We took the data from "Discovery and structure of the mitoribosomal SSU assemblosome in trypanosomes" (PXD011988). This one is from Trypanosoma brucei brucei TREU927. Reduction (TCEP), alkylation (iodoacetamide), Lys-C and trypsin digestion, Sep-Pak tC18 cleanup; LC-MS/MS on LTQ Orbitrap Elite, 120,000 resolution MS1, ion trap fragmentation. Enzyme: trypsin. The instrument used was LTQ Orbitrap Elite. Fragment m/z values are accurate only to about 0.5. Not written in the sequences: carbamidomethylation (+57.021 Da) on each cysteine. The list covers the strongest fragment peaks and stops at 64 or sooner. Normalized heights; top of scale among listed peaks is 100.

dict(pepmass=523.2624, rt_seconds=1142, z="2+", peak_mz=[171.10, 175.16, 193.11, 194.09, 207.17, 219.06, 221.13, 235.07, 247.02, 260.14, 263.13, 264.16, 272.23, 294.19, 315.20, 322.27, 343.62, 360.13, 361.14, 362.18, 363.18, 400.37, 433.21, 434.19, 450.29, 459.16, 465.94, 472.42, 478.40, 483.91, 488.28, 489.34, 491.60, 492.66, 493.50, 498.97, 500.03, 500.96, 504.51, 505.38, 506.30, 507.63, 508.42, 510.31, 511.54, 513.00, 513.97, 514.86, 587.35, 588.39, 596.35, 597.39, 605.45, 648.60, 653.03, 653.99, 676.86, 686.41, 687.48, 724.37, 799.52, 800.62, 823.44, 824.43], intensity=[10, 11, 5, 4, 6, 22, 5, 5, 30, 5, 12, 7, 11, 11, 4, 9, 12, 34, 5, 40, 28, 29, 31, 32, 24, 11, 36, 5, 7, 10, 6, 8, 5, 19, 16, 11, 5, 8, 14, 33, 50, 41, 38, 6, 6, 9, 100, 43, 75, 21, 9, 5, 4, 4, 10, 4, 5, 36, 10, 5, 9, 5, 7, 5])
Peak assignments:
- 175.16: y1
- 322.27: y2
- 450.29: y3
- 587.35: y4
- 294.19: y4^2+
- 686.41: y5
- 343.62: y5^2+
- 799.52: y6
- 400.37: y6^2+
- 465.94: y7^2+
- 247.02: b2
- 360.13: b3
- 459.16: b4
- 596.35: b5
- 724.37: b6
- 433.21: y3-NH3
- 219.06: a2
- 513.97: p-H2O^2+
- 361.14: b3 M+1
- 588.39: y4 M+1
- 687.48: y5 M+1
- 800.62: y6 M+1
Proposed sequence: DMLVHQFR [fairly high, 90%]
Elemental formula: C46H72N14O12S | Error: -6.9 ppm | Explained intensity: 49% | Bond coverage: 7 of 7 | Neutral mass: 1044.510 Da